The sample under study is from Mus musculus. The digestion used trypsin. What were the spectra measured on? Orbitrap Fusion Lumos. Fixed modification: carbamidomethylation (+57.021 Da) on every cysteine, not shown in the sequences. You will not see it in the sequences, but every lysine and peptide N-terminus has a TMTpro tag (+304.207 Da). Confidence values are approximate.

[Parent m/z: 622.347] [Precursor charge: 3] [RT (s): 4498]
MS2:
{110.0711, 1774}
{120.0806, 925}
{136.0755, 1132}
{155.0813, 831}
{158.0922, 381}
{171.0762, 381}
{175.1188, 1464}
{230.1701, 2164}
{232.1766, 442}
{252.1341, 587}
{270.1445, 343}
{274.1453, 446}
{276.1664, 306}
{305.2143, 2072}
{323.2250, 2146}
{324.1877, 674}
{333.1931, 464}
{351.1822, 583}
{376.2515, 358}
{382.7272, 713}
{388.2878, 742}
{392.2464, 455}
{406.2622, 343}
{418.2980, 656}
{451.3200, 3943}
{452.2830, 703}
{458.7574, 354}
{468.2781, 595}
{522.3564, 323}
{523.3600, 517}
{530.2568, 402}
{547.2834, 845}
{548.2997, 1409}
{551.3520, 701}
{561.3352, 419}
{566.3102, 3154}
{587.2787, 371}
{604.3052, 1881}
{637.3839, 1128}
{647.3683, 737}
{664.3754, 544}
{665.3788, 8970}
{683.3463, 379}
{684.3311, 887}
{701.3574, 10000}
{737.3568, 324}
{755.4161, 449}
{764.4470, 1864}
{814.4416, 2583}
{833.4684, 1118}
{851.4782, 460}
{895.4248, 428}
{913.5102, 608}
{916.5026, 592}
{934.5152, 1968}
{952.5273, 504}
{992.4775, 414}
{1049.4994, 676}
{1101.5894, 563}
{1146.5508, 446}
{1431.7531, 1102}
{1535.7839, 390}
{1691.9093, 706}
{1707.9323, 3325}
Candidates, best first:
#1 SSSVVSTVLPGPSSTR (prob. 99%)
Mods: only the fixed ones
Molecular formula: C73[13C]7H138N20[15N]2O28
Theoretical neutral mass: 1864.0226 Da
Share of listed intensity explained: 61%
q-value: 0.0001
Precursor neutral mass: 1864.019 Da
Order not fixed by the main ion series: P12-S14
Peaks accounted for: 701.3574: y7+, 665.3788: b4+, 566.3102: b3+, 814.4416: y8+, 305.2143: intact tag, 934.5152: b7-H2O+, 604.3052: y6+, 764.4470: b5+, 175.1188: y1+, 548.2997: b3-H2O+, 637.3839: a4+, 833.4684: b6-H2O+, 684.3311: y7-NH3+, 547.2834: y5+, 155.0813: int. PG, 647.3683: b4-H2O+, 913.5102: y9+, 252.1341: int. PGP, 351.1822: y7++, 1101.5894: y11+, 952.5273: b7+, 851.4782: b6+, 392.2464: b1+, 274.1453: y5++, 530.2568: y5-NH3+, 158.0922: y1-NH3+, 683.3463: y7-H2O+, 587.2787: y6-NH3+, 276.1664: y2+